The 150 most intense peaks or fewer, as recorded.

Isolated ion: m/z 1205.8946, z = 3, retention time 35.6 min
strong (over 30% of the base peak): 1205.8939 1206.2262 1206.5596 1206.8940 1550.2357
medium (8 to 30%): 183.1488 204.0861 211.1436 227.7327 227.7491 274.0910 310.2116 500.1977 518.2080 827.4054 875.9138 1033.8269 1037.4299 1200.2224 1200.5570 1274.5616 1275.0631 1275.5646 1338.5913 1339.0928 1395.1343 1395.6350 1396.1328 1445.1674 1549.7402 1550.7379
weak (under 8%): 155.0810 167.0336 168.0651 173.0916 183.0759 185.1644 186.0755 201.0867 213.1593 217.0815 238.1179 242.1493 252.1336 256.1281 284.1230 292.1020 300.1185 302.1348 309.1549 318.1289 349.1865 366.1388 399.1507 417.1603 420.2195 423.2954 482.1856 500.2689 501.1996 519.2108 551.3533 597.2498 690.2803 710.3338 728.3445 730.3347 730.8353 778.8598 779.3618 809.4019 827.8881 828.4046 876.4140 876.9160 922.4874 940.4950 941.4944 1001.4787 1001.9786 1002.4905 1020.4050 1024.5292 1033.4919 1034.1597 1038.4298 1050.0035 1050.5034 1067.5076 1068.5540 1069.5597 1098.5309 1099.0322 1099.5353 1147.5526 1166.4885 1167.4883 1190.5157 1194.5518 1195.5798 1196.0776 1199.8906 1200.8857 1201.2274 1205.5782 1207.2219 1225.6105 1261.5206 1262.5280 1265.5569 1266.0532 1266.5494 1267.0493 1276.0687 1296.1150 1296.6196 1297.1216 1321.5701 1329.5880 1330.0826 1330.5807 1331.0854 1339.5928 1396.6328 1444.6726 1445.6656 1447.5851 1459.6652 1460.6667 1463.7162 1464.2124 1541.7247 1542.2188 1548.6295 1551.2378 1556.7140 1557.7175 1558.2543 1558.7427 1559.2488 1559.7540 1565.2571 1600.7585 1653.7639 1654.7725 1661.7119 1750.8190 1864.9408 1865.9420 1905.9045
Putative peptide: EATDTPIVIQPASATETTQLTADSHPSYHTDGFN (prob. 0.90)
Formula: C155H235N41O59
Calculated mass: 3614.6649 Da
Precursor mass error: -0.8 ppm
Bonds covered: 15 of 33
Measured neutral mass: 3614.662 Da
Order not fixed by the main ion series: E1-A2, P6-I7, P11-A12, S13-Q19, A22-D23, S24-H25, P26-Y28, H29-N34
Interpreted peaks:
173.0916: a(2)
183.0759: b(2)-H2O
183.1488: PI-CO internal
185.1644: IV-CO internal
201.0867: b(2)
211.1436: PI internal
213.1593: IV internal
217.0815: TD internal
238.1179: PAS-H2O internal
242.1493: IQ internal
256.1281: PAS internal
284.1230: b(3)-H2O
300.1185: TDT-H2O internal
302.1348: b(3)
310.2116: PIV internal
318.1289: TDT internal
399.1507: b(4)-H2O
417.1603: b(4)
423.2954: PIVI internal
500.1977: b(5)-H2O
501.1996: b(5)-H2O isotope
518.2080: b(5)
519.2108: b(5) isotope
551.3533: PIVIQ internal
597.2498: b(6)-H2O
690.2803: y(6)
710.3338: b(7)-H2O
728.3445: b(7)
809.4019: b(8)-H2O
827.4054: b(8)
828.4046: b(8) isotope
922.4874: b(9)-H2O
940.4950: b(9)
941.4944: b(9) isotope
1020.4050: y(9)-NH3
1037.4299: y(9)
1038.4298: y(9) isotope
1068.5540: b(10)
1069.5597: b(10) isotope
1190.5157: y(22)++
1199.8906: p-H2O+++
1200.2224: p-H2O+++ isotope
1200.5570: p-H2O+++ 2nd isotope
1200.8857: p-H2O+++ 3rd isotope
1205.8939: p+++
1206.2262: p+++ isotope
1206.5596: p+++ 2nd isotope
1206.8940: p+++ 3rd isotope
1261.5206: y(11)
1262.5280: y(11) isotope
1265.5569: y(24)-H2O++
1266.0532: y(24)-NH3++
1266.5494: y(24)-NH3++ isotope
1267.0493: y(24)-NH3++ 2nd isotope
1274.5616: y(24)++
1275.0631: y(24)++ isotope
1275.5646: y(24)++ 2nd isotope
1276.0687: y(24)++ 3rd isotope
1329.5880: y(25)-H2O++
1330.0826: y(25)-NH3++
1330.5807: y(25)-NH3++ isotope
1331.0854: y(25)-NH3++ 2nd isotope
1338.5913: y(25)++
1339.0928: y(25)++ isotope
1339.5928: y(25)++ 2nd isotope
1395.1343: y(26)++
1395.6350: y(26)++ isotope
1396.1328: y(26)++ 2nd isotope
1396.6328: y(26)++ 3rd isotope
1444.6726: y(27)++
1445.1674: y(27)++ isotope
1445.6656: y(27)++ 2nd isotope
1447.5851: y(13)
1548.6295: y(14)
1549.7402: y(29)++
1550.2357: y(29)++ isotope
1550.7379: y(29)++ 2nd isotope
1551.2378: y(29)++ 3rd isotope
1661.7119: y(15)
Probably co-isolated: ELSGLPSGPSVGSGPPPPPPGPPPPPVPTSSGSDDSASR (3+, m/z 1205.59): y(4) 420.2195, b(5) 500.2689, b(11) 1024.5292, y(12) 1166.4885, b(14) 1225.6105, y(15) 1459.6652, y(16) 1556.7140, y(17) 1653.7639, y(18) 1750.8190, b(21) 1864.9408

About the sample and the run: Cleaved with trypsin. Frag. method: HCD.